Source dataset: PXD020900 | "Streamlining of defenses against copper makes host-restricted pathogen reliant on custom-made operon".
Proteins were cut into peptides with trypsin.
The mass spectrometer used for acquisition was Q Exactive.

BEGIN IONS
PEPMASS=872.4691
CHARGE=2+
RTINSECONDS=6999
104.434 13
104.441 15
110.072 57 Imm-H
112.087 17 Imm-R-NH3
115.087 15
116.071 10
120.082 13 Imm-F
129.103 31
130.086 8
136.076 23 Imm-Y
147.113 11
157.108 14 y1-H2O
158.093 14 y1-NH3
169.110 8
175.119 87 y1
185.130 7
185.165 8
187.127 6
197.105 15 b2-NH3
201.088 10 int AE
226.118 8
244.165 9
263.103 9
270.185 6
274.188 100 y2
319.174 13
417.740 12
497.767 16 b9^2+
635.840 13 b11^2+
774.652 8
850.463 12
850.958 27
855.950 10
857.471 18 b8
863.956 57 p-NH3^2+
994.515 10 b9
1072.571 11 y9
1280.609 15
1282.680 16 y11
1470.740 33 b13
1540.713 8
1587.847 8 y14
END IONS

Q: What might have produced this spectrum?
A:
- RGFTPLGQHLYAEVR (99%)

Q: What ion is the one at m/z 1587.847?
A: m/z 1587.847 is assigned as y14, that is, the last 14 residues (GFTPLGQHLYAEVR), charge 1+.

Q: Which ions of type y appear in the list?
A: y1, y2, y9, y11 and y14.

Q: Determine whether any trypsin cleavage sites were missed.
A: Yes, 1; the enzyme did not cut after R1.

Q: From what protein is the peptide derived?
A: Large ribosomal subunit protein uL15 (rplO, Q7WRA4), residues 67 to 81.